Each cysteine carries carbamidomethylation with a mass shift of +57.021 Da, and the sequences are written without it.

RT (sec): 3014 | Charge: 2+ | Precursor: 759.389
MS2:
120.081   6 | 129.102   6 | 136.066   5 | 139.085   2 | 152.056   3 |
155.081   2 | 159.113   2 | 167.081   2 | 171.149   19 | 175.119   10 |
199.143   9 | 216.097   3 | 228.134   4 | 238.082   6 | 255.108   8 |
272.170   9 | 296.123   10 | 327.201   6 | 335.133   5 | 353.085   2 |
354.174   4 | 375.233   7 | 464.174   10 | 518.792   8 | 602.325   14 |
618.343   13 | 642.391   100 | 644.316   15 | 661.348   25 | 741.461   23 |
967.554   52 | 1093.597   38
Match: VVQGS[+79.9663]PEVPGITVR
Conf.: almost certain, 99%
Runners-up: -
Modifications: phosphorylation on S5; Bonds covered: 7 of 13; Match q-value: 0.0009; From protein: Integrator complex subunit 1 (INTS1, Q8N201); Protein's organism: Homo sapiens; Order taken from the database: G4-S5, P6-E7, P9-I11, T12-V13
Explained peaks: y6+ 642.39, y9+ 967.55, y11-H3PO4+ 1093.60, y7+ 741.46, a2+ 171.15, y1+ 175.12, b2+ 199.14, y10-H3PO4++ 518.79, y3+ 375.23, b3+ 327.20, internal-VQ 228.13, internal-QGS[+79.9663] 353.09, internal-PG 155.08

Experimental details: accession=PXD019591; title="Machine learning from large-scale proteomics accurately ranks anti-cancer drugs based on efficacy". The sample was prepared from Homo sapiens. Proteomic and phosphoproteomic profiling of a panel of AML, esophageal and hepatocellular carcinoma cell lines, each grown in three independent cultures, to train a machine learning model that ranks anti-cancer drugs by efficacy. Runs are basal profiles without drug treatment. Experimental condition: material: cancer cell line. The protein sample was treated with trypsin for digestion. Spectrometer: Q Exactive Plus.